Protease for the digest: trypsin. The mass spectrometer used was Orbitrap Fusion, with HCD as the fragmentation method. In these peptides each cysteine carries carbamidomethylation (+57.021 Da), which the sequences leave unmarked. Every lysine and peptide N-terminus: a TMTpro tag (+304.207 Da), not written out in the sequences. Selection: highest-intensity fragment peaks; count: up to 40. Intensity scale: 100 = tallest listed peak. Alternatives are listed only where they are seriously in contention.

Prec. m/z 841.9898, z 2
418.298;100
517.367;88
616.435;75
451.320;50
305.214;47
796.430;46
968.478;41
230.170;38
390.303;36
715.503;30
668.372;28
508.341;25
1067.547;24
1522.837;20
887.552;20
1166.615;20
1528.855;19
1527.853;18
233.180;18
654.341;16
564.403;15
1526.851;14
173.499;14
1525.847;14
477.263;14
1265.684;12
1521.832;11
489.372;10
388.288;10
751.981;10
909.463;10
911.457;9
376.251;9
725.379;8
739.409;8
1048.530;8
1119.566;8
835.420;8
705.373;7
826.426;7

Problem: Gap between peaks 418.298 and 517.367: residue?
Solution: Gap of 99.069 observed, consistent with residue mass 99.068 for valine (V).

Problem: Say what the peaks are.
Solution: tag ion = 305.214, a1 = 390.303, b1 = 418.298, y1 = 451.320, a2 = 489.372, y2 = 508.341, b2 = 517.367, b3 = 616.435, y3 = 668.372, b4 = 715.503, y4 = 739.409, y5 = 796.430, b6 = 887.552, y6 = 911.457, y7 = 968.478, y8 = 1067.547, y9 = 1166.615, y10 = 1265.684

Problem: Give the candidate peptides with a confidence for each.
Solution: LVVVGDGACGK - confident

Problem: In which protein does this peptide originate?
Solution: Rho-related GTP-binding protein RhoB (Rhob, P62747), residues 8 to 18.

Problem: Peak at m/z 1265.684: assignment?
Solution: Peak at m/z 1265.684, assigned y10: the last 10 residues (VVVGDGACGK), charge 1+.

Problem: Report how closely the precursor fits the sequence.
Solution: We calculate m/z 841.9914, so the error is -1.9 ppm.

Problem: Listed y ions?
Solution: y1, y2, y3, y4, y5, y6, y7, y8, y9 and y10.